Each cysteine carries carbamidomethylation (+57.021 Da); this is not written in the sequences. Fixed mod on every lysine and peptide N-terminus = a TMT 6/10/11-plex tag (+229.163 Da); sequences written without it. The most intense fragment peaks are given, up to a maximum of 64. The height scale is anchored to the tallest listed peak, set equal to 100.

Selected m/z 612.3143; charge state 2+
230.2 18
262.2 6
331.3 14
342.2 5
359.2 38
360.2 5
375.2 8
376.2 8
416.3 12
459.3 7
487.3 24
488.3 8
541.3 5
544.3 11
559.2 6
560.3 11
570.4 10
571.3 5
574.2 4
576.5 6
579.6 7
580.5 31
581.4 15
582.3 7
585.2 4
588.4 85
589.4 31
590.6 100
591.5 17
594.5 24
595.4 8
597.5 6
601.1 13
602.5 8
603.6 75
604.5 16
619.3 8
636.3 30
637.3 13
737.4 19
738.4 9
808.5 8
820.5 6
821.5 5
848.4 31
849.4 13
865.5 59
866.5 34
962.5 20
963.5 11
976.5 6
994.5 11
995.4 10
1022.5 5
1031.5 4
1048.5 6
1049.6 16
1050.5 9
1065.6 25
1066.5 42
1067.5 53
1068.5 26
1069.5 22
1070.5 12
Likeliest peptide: EGATPYNSR (99%)
PTMs: only the fixed ones
Chemical formula: C49[13C]4H83N14[15N]O18
Calculated mass: 1222.6145 Da
Mass error: -0.4 ppm
Bonds covered: 7 of 8
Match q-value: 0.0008
Protein: Sodium- and chloride-dependent taurine transporter (SLC6A6, P31641)
Protein positions: 593-601
Organism: Homo sapiens
Order not shown by the fragments: P5-Y6
Annotated peaks:
- 262.2: y2
- 331.3: a1
- 359.2: b1
- 360.2: b1 iso1
- 376.2: y3
- 416.3: b2
- 459.3: a3
- 487.3: b3
- 488.3: b3 iso1
- 570.4: b4-H2O
- 571.3: b4-H2O iso1
- 588.4: b4
- 589.4: b4 iso1
- 603.6: precursor-H2O++
- 619.3: y5-NH3
- 636.3: y5
- 637.3: y5 iso1
- 737.4: y6
- 738.4: y6 iso1
- 808.5: y7
- 820.5: a6
- 848.4: b6
- 849.4: b6 iso1
- 865.5: y8
- 866.5: y8 iso1
- 962.5: b7
- 963.5: b7 iso1
- 1031.5: b8-H2O
- 1049.6: b8
- 1050.5: b8 iso1

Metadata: Derived from Homo sapiens. On-bead tryptic digestion of proximity-labeled proteins, TMT 11-plex labeling, high-pH reversed-phase fractionation into eight fractions; nanoLC C18 50 cm, Orbitrap Fusion with multinotch SPS-MS3 quantitation. The sample was digested using trypsin. The mass spectrometer used was Orbitrap Fusion, with CID as the fragmentation method. Fragment m/z values are accurate only to about 0.5.